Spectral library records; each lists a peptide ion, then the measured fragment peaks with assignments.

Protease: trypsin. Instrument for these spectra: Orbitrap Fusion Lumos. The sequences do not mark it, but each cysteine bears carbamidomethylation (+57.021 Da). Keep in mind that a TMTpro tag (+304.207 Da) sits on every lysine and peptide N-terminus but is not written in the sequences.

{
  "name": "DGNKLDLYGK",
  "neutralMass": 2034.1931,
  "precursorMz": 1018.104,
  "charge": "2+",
  "m_z": [226.818,230.170,232.176,233.179,305.214,388.288,420.240,451.318,508.341,591.305,626.363,671.404,682.904,750.438,764.434,784.487,792.944,808.486,832.486,866.006,899.513,902.016,929.016,976.556,995.614,1009.097,1012.593,1023.604,1090.579,1091.579,1095.594,1108.638,1136.690,1203.661,1204.661,1234.697,1250.707,1251.718,1336.806,1364.803,1366.732,1367.733,1371.739,1383.789,1444.904,1454.829,1455.831,1459.843,1461.845,1499.867,1527.866,1569.847,1584.889,1615.970,1642.886,1712.920,1714.927,1722.947,1730.986,1785.005,1803.040,1857.048,1874.066,1879.075],
  "height": [22,9,6,15,16,8,28,18,38,7,18,29,5,4,7,42,3,34,6,8,21,6,3,4,7,19,14,16,7,7,4,5,21,4,4,3,4,58,3,21,4,6,3,3,3,10,16,4,4,5,20,4,6,20,3,7,5,4,10,3,11,16,100,37],
  "assignment": ["","","","","cleaved tag","","b1","y1","y2","b3","b6++","y3","b7++","","b8++","y4","b9++","y9++","","","y5","","","","a4","p-H2O++","y6","b4","","","","","b5","","","b6-NH3","","b6","a7","b7","","","","","y7","","","","","a8","b8","","b9","y9","","","","","","","","","",""]
}
Certainty: 99%

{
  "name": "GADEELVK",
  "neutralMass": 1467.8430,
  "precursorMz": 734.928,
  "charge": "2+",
  "m_z": [226.822,230.170,232.176,233.180,305.214,311.891,334.238,342.035,362.235,374.121,388.287,405.278,433.271,451.319,517.205,548.299,548.353,550.388,632.382,635.354,645.248,649.347,663.472,677.342,725.923,731.337,745.324,758.333,761.420,778.386,792.512,806.383,830.407,840.398,858.399,876.434,891.478,919.468,921.557,990.541,1004.500,1018.536,1035.556,1036.567,1075.545,1076.536,1078.546,1107.622,1146.588,1148.578,1164.640,1219.633,1236.674,1239.681,1279.681,1289.705,1290.695,1294.712,1306.721,1307.713,1308.713,1312.723,1336.707,1338.712],
  "height": [20,4,9,9,10,1,1,1,8,1,3,4,6,48,1,32,2,21,1,2,2,2,16,16,7,2,3,2,2,6,9,39,2,1,3,2,6,43,14,3,1,39,1,6,2,3,2,4,1,3,7,1,7,2,2,4,9,3,2,45,100,29,2,2],
  "assignment": ["","","","","cleaved tag","","a1","","b1","int(DEE)","","a2","b2","y1","","b3","","y2","","","","a4","y3","b4","p-H2O++","","","","","a5","y4","b5","","","","","a6","b6","y5","a7","","b7","","","","","","y7","","","","","","","","","","","","","","","",""]
}
Certainty: 99%

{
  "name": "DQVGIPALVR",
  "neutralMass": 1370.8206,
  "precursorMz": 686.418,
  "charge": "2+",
  "m_z": [175.119,225.043,226.814,226.830,232.177,233.181,239.094,275.138,282.181,285.010,299.062,304.161,305.214,343.017,355.069,357.068,359.027,361.024,374.170,388.288,404.283,420.241,420.990,429.088,431.086,433.274,445.208,451.319,479.740,513.231,538.338,547.316,548.296,555.361,564.401,574.319,588.378,632.400,636.399,695.406,704.389,725.468,727.464,745.318,789.478,814.472,817.473,824.537,842.470,952.593,1067.617,1156.030,1193.669,1194.672,1199.565,1210.710,1211.700,1215.729,1217.593,1240.694,1312.873],
  "height": [29,8,43,35,8,15,6,9,11,7,13,11,20,8,20,13,26,36,18,9,10,19,7,10,13,7,7,49,6,5,14,21,8,17,14,5,11,5,9,8,23,12,7,8,9,8,28,6,6,51,8,8,9,11,7,67,100,26,8,8,6],
  "assignment": ["y1","","","","","","","","int(IPA)","","","","cleaved tag","","","","","","","","","b1","","","","","","","","","y5-NH3","","b2","y5","","","","","","","b4","y7","","","a5","","b5","y8","","y9","","","","","","","","","","",""]
}
Certainty: 99%